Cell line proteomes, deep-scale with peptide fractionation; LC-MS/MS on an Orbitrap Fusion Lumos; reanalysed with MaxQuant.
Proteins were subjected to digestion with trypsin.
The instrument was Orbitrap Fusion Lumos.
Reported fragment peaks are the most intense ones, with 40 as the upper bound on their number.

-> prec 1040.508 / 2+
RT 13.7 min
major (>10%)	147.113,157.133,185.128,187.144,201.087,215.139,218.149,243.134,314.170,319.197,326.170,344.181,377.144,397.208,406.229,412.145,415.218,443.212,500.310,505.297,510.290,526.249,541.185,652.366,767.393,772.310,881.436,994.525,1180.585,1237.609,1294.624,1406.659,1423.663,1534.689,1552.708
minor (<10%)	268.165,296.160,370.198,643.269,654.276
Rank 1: TLEALEEGGGELNDFVSTAK (very high, 99%)
PTMs: none; Matched intensity: 91%; Backbone bonds with an ion: 17 of 19; Observed mass: 2079.001 Da; Order not shown by the fragments: T1-L2, G10-E11
Peaks accounted for:
187.144  a2
215.139  b2
344.181  b3
406.229  y4
1294.624  y13
415.218  b4
652.366  y6
1423.663  y14
314.170  internal LEA
397.208  b4-H2O
505.297  y5
881.436  y8
243.134  internal LE
1237.609  y12
994.525  y9
767.393  y7
1552.708  y15
201.087  internal EA
1180.585  y11
326.170  b3-H2O
319.197  y3
218.149  y2
510.290  b5-H2O
147.113  y1
377.144  internal NDF
1534.689  y15-H2O
443.212  internal EALE
157.133  internal AL-CO
185.128  internal AL
296.160  internal LEA-H2O